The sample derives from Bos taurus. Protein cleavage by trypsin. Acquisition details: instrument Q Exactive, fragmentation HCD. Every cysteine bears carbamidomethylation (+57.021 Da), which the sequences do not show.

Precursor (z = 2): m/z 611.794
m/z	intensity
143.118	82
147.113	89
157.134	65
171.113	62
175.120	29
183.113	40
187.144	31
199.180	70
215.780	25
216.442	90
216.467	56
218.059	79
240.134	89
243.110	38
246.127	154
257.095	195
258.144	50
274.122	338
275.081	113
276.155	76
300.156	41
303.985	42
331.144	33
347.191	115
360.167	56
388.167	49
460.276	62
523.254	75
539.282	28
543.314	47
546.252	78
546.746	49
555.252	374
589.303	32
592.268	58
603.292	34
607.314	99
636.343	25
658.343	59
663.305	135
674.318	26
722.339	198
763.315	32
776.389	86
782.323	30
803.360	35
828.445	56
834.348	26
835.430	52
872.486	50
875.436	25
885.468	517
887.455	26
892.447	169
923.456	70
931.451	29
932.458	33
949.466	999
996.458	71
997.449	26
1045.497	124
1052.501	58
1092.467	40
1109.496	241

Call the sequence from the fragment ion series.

At charge 2+, a precursor m/z of 611.794 gives a neutral mass of 1221.573 Da.

y series | from C-terminus | start H2O + H+ (19.018):
y1 147.113: +128.095 = K
y2 276.155: +129.042 = E
y3 347.191: +71.036 = A
y4 460.276: +113.085 = L/I
y5 607.314: +147.038 = M(+15.99)
y6 722.339: +115.025 = D
y7 835.430: +113.091 = L/I
y8 892.447: +57.017 = G
y9 949.466: +57.019 = G
y10 1109.496: +160.030 = C(+57.02)
Going from the last y ion to the whole peptide (MH+): 113.08 = L/I

b ladder, read from the N-terminal end, beginning with a proton (1.007):
b2 274.122: +273.115 = perhaps C(+57.02) + L/I, or S + W (order unknown)
b3 331.144: +57.022 = G
b4 388.167: +57.023 = G
b? 763.315: +375.148 = a gap, left open

The matched peptide is ICGGLDM[+15.9949]LAEK, calculated mass 1221.573 Da. The masses do not tell L from I, so that choice is not read from the ladders.

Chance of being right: 0.99
Peak assignments: int GL-28 143.118, y1 147.113, int GL 171.113, int CG 218.059, a2 246.127, y2-18 258.144, b2 274.122, int CGG 275.081, y2 276.155, b3 331.144, y3 347.191, a4 360.167, b4 388.167, y4 460.276, y10-64^2+ 523.254, y5-64 543.314, y10-18^2+ 546.252, y10^2+ 555.252, y5-18 589.303, y5 607.314, y6-64 658.343, y6 722.339, b7 763.315, y8-64 828.445, y7 835.430, y9-64 885.468, y8 892.447, y9-18 931.451, y9-18 13C 932.458, y9 949.466, y10-64 1045.497, y10-17 1092.467, y10 1109.496